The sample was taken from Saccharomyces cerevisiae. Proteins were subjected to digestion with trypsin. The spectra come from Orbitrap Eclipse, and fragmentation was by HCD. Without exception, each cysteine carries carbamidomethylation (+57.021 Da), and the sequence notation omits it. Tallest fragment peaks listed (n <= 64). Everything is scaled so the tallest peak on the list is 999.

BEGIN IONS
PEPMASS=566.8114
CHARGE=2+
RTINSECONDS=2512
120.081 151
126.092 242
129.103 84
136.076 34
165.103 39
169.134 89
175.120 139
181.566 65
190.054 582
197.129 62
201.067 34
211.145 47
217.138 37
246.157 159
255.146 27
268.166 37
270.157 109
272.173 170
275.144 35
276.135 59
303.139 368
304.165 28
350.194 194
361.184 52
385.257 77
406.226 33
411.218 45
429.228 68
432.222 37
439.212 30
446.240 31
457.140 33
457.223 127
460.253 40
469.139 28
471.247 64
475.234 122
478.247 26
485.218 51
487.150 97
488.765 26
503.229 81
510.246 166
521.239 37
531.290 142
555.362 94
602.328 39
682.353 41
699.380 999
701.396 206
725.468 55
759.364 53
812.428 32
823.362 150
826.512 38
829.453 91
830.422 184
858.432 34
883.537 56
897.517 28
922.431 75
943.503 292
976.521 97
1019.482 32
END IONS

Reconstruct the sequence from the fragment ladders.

At charge 2+, a precursor m/z of 566.8114 gives a neutral mass of 1131.608 Da.

Beginning at water plus a proton (19.018), read the y ions from the C-terminus:
y1 175.120: +156.102 = R
y2 246.157: +71.037 = A
y3 361.184: +115.027 = D
y4 460.253: +99.069 = V
y5 531.290: +71.037 = A
y(n) 701.396: +170.106 = a mass that would fit A + V, or G + L/I
y(n) 829.453: +128.057 = Q
y(n) 976.521: +147.068 = F
The gap from the last y ion to the whole peptide (MH+) is 156.09, which corresponds to a mass that would fit R, or G + V

Series: b; read from: N-terminus; start: a proton (1.007):
b(n) 304.165: +303.158 = a mass that would fit F + R
b(n) 432.222: +128.057 = Q
b(n) 602.328: +170.106 = a mass that would fit A + V, or G + L/I

What the steps support is [156.09 Da]FQ[170.106 Da]AVDAR; they leave the rest open.

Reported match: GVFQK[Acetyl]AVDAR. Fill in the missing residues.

The gap of 156.09 is GV, calculated 156.090.
The gap of 170.106 is K[Acetyl], calculated 170.106.
Calculated mass 1131.604 Da; observed 1131.608 Da.

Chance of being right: 0.99
Fragment matches: 175.120 y1 | 246.157 y2 | 361.184 y3 | 460.253 y4 | 531.290 y5 | 701.396 y6 | 829.453 y7 | 976.521 y8 | 488.765 y8++ | 304.165 b3 | 432.222 b4 | 602.328 b5 | 812.428 y7-NH3 | 406.226 y7-H2O++ | 129.103 a2 | 446.240 internal FQK[Acetyl] | 120.081 Imm-F | 126.092 Imm-K(ac)-NH3